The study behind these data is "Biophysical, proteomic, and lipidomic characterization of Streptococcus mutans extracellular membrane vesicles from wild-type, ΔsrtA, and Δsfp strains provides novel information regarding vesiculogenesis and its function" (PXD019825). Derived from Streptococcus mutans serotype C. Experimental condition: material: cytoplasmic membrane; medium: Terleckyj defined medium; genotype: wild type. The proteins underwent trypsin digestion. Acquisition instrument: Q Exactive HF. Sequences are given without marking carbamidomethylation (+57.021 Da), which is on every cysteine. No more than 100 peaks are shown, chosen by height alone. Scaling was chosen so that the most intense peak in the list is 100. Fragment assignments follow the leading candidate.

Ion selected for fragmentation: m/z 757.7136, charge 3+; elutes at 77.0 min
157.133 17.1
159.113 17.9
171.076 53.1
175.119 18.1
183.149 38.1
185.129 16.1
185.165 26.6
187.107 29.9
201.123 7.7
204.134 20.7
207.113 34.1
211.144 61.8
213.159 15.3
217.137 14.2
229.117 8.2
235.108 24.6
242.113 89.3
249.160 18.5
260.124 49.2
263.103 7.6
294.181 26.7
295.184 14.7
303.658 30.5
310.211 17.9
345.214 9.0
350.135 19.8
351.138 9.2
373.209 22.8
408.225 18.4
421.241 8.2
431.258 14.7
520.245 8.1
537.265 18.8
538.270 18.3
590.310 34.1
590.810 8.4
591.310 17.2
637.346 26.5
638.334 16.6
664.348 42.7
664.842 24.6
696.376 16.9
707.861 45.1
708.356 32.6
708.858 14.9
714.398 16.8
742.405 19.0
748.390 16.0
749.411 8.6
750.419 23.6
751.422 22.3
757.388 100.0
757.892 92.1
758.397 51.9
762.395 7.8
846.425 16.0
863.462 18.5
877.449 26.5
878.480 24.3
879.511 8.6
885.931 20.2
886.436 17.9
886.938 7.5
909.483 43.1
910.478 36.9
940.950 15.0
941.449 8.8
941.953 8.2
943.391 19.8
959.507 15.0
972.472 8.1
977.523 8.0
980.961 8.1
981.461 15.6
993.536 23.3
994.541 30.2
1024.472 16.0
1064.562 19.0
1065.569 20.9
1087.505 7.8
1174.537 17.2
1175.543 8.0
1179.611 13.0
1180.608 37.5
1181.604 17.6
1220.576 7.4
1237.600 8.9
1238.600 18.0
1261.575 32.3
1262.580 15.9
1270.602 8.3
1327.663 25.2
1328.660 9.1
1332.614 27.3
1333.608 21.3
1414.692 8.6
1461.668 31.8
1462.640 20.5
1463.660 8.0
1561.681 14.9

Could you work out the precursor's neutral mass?
From (m/z − 1.00728) × 3 we get 2270.119 Da.

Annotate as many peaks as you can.
* 204.134 = y2
* 159.113 = y3(2+)
* 431.258 = y4
* 696.376 = y7
* 972.472 = y9
* 1087.505 = y10
* 1174.537 = y11
* 1261.575 = y12
* 1332.614 = y13
* 1461.668 = y14
* 885.931 = y17(2+)
* 260.124 = b3
* 373.209 = b4
* 187.107 = y2-NH3
* 940.950 = y18-H2O(2+)
* 171.076 = b2-H2O
* 242.113 = b3-H2O
* 993.536 = b10-NH3
* 345.214 = a4
* 310.211 = internal PLV
* 886.436 = y17(2+) M+1
* 886.938 = y17(2+) M+2
* 941.449 = y18-H2O(2+) M+1
* 941.953 = y18-H2O(2+) M+2
* 1175.543 = y11 M+1
* 1262.580 = y12 M+1
* 1333.608 = y13 M+1

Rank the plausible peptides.
STALQPLVEASSDEFGHANIGK
Match confidence: near certain, 99%

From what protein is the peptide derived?
Phosphate-binding protein (IGS65_002585, A0AAX1K3K2), residues 37 to 58.

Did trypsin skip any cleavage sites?
Zero.

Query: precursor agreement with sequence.
theoretical_mz=757.7132; error=+0.5 ppm.